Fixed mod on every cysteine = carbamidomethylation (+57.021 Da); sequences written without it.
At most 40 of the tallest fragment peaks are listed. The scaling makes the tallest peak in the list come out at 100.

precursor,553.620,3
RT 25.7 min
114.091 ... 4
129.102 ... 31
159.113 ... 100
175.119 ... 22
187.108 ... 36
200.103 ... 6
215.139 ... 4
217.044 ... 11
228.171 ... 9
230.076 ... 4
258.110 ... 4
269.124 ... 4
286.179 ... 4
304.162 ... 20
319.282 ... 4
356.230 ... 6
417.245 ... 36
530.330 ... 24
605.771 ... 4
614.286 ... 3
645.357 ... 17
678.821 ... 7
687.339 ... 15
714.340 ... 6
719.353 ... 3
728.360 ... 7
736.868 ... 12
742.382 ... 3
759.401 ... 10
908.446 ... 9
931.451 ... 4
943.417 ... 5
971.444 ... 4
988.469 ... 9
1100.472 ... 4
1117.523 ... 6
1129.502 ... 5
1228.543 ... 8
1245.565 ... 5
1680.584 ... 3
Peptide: SVVKQEGGDNDLIER (99%)
Modifications: none
Share of listed intensity explained: 80%
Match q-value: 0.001
Protein match: Adenylosuccinate lyase (ADSL, P30566)
Residues: 412-426
Protein's organism: Homo sapiens
Specificity: one end was not made by the enzyme
Order taken from the database: S1-V2, G8-D9
Peak annotations:
mz,ion
159.113,a2
417.245,y3
187.108,b2
530.330,y4
175.119,y1
304.162,y2
645.357,y5
687.339,y12(2+)
736.868,y13(2+)
759.401,y6
228.171,internal-VK
988.469,y9
1228.543,y11-17
678.821,y12-17(2+)
728.360,y13-17(2+)
356.230,internal-VKQ
1117.523,y10
1245.565,y11
1129.502,b11
286.179,b3
971.444,y9-17
258.110,internal-QE
230.076,internal-DN
931.451,y8
614.286,y11-18(2+)
742.382,y6-17

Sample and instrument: Source organism: Homo sapiens. Proteolysis: trypsin. Instrument used: Q Exactive. Fragmentation used: HCD.